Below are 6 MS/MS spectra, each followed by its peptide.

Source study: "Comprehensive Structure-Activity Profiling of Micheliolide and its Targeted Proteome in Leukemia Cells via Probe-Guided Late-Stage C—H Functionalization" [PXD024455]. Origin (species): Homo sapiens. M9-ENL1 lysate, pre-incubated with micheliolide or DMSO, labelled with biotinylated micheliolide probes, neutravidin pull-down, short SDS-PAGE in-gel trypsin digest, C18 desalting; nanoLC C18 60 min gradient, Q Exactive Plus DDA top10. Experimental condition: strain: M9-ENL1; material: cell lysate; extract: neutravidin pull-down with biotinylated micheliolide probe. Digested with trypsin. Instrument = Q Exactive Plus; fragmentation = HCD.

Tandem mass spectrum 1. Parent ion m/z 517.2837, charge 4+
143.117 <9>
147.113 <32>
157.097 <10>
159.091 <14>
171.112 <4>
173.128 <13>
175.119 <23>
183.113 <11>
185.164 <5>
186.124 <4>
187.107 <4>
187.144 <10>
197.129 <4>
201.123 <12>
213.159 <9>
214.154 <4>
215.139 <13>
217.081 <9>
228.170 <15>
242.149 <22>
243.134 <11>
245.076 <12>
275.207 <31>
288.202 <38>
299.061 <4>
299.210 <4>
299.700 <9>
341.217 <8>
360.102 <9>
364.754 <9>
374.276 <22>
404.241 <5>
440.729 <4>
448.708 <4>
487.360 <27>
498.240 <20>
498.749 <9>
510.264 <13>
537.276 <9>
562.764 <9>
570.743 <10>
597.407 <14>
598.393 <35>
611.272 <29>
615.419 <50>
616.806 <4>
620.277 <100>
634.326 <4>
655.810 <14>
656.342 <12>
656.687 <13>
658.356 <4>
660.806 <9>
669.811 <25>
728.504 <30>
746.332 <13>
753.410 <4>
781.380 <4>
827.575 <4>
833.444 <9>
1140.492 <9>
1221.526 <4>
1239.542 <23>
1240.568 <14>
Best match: VGKDHTLEDEDVIQIVKK
Certainty: confident, 99%
Explained intensity: 69%
Organism: Homo sapiens
Ions assigned: y1 (147.113), b2 (157.097), internal VI-CO (185.164), internal GK (186.124), internal TL-CO (187.144), internal TL-H2O (197.129), internal VI (213.159), internal IQ-CO (214.154), internal TL (215.139), internal ED-CO (217.081), internal VK (228.170), internal IQ (242.149), internal LE (243.134), internal ED (245.076), y2 (275.207), y5-NH3²⁺ (299.700), internal VIQ (341.217), internal DED (360.102), y6²⁺ (364.754), y3 (374.276), b8²⁺ (440.729), y4 (487.360), b9²⁺ (498.240), b5 (537.276), b10²⁺ (562.764), y5-NH3 (598.393), b11-H2O²⁺ (611.272), y5 (615.419), b11²⁺ (620.277), y11²⁺ (658.356), b12-H2O²⁺ (660.806), b12²⁺ (669.811), y6 (728.504), b14-H2O²⁺ (781.380), y7 (827.575), b11-H2O (1221.526), b11 (1239.542)

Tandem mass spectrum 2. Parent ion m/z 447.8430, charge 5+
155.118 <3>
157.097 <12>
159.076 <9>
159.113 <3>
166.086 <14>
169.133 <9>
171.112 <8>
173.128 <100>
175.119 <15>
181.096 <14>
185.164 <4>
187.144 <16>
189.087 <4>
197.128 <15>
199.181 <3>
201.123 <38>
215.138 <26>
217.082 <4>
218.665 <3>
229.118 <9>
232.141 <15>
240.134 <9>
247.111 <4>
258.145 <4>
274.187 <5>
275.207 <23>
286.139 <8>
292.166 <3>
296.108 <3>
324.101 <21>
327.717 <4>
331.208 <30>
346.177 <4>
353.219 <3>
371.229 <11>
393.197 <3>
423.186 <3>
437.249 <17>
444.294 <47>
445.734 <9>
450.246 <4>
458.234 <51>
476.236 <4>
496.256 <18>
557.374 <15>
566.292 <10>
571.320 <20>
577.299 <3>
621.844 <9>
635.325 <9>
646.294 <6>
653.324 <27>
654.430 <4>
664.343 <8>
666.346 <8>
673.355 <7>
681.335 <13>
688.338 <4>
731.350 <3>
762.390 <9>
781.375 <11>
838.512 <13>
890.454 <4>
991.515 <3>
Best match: SLIGVEYKPVSATGAEDKDKK
Certainty: fairly confident, 90%
Explained intensity: 33%
Organism: Homo sapiens
Ions assigned: a2 (173.128), b2 (201.123), internal VSA-H2O (240.134), internal VSA (258.145), y2 (275.207), internal GVE (286.139), b4-H2O (353.219), b4 (371.229), y8²⁺ (445.734), y9²⁺ (496.256), y11-H2O²⁺ (566.292), y13-H2O²⁺ (664.343), y13²⁺ (673.355), b7 (762.390), y8 (890.454), y9 (991.515)

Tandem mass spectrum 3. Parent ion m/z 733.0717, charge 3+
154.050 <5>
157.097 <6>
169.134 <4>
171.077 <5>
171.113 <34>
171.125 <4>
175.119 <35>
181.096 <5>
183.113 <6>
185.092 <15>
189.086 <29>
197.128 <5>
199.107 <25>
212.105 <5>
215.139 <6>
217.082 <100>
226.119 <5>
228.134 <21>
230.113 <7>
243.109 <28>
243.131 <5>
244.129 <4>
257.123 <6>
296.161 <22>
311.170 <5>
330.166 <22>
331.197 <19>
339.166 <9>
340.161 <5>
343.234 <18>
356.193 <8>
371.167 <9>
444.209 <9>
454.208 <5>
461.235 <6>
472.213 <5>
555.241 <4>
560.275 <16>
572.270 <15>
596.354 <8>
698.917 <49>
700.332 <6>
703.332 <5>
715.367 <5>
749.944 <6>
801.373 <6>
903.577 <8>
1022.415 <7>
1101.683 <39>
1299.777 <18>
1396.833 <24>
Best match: SEINQQTPPTPTPRPPLPVK
Certainty: confident, 99%
Explained intensity: 74%
Organism: Homo sapiens
Ions assigned: internal PV-CO (169.134), internal TP-CO (171.113), internal TP-H2O (181.096), a2 (189.086), internal PV (197.128), internal TP (199.107), internal QT-H2O (212.105), b2 (217.082), internal IN (228.134), internal QT (230.113), internal NQ (243.109), internal QQ (257.123), internal TPP (296.161), b3 (330.166), y3 (343.234), internal INQ (356.193), internal NQQ (371.167), b4 (444.209), internal NQQT (472.213), b5-NH3 (555.241), b5 (572.270), y13²⁺ (698.917), b6 (700.332), b7 (801.373), y8 (903.577), y10 (1101.683), y12 (1299.777), y13 (1396.833)

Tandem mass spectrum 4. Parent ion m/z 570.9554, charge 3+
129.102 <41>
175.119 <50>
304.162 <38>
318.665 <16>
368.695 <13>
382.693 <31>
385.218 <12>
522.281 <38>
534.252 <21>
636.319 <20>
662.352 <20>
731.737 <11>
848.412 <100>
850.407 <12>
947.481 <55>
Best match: RVEHNQVGEKTEER
Certainty: confident, 99%
Explained intensity: 84%
Organism: Homo sapiens
Ions assigned: y1 (175.119), y2 (304.162), b5²⁺ (318.665), b6²⁺ (382.693), b3 (385.218), b4 (522.281), y4 (534.252), b5 (636.319), y5 (662.352), y7 (848.412), y8 (947.481)

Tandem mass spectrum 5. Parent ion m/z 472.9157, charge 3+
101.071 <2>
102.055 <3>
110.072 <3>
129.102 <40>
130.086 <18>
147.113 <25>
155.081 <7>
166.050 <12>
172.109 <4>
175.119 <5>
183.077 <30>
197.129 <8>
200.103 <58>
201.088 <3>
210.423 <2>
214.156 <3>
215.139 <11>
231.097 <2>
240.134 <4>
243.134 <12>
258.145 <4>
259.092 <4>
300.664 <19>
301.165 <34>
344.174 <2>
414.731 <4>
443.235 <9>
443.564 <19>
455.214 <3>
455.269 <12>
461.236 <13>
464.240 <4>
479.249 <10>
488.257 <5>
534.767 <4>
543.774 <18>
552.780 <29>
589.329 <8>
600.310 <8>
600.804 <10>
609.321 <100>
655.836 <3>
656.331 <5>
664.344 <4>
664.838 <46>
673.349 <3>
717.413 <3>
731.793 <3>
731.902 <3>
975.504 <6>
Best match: AQIEEEKKNAEK
Certainty: confident, 99%
Explained intensity: 74%
Organism: Homo sapiens
Ions assigned: immonium Q (101.071), immonium E (102.055), y1-H2O (129.102), y1-NH3 (130.086), y1 (147.113), a2 (172.109), b2-NH3 (183.077), b2 (200.103), internal AE (201.088), internal IE-CO (215.139), internal EE-CO (231.097), internal IE (243.134), y2-H2O (258.145), internal EE (259.092), y7-H2O²⁺ (414.731), y4 (461.236), y8-H2O²⁺ (479.249), y8²⁺ (488.257), y9-H2O²⁺ (543.774), y9²⁺ (552.780), y5 (589.329), y10-H2O²⁺ (600.310), y10-NH3²⁺ (600.804), y10²⁺ (609.321), y11-H2O²⁺ (664.344), y11-NH3²⁺ (664.838), y11²⁺ (673.349), y8 (975.504)

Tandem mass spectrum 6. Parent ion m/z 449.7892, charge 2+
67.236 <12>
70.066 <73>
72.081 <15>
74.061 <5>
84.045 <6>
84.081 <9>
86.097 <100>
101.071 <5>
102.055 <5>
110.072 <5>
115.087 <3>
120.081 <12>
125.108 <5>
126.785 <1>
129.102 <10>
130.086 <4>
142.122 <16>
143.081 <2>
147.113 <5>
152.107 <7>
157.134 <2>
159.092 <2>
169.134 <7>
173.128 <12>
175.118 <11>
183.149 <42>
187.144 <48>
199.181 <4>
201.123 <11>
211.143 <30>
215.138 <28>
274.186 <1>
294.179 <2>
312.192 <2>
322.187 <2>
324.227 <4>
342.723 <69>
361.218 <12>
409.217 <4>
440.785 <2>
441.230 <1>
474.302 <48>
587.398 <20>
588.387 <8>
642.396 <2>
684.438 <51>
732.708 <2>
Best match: LTPLLSVR
Certainty: confident, 99%
Explained intensity: 78%
Organism: Homo sapiens
Ions assigned: immonium P (70.066), immonium V (72.081), immonium T (74.061), immonium L/I (86.097), internal LS-CO (173.128), y1 (175.118), internal PL-CO (183.149), a2 (187.144), internal LS (201.123), internal PL (211.143), b2 (215.138), y2 (274.186), b3-H2O (294.179), b3 (312.192), internal PLL (324.227), y6²⁺ (342.723), y3 (361.218), precursor-H2O²⁺ (440.785), y4 (474.302), y6 (684.438)